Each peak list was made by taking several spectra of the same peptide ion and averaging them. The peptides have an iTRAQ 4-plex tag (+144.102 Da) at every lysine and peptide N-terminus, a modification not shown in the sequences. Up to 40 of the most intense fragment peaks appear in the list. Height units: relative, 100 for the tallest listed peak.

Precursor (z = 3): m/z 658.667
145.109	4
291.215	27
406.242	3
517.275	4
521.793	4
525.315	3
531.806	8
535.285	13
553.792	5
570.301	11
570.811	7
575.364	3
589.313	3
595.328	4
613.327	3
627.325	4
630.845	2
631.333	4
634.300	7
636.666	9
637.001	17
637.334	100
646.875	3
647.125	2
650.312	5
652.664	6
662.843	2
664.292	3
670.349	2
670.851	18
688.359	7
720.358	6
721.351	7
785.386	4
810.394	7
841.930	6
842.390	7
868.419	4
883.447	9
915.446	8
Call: M(+15.99)INDAEKFADEDK (secure)
Bonds covered: 10 of 12
Fragment annotation: 145.109: intact tag | 291.215: y(1) | 406.242: y(2) | 517.275: y(3)-H2O | 535.285: y(3) | 553.792: b(7)(2+) | 570.301: b(4)-CH4SO | 570.811: y(7)(2+) | 627.325: b(8)(2+) | 634.300: b(4) | 637.334: prec-CH4SO(3+) | 650.312: y(4) | 652.664: prec-H2O(3+) | 662.843: b(9)(2+) | 670.851: y(9)(2+) | 720.358: b(10)(2+) | 721.351: y(5) | 785.386: y(11)(2+) | 841.930: y(12)(2+) | 842.390: b(12)(2+) | 868.419: y(6)

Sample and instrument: The analysed material came from Plasmodium falciparum. The fragmentation method was HCD.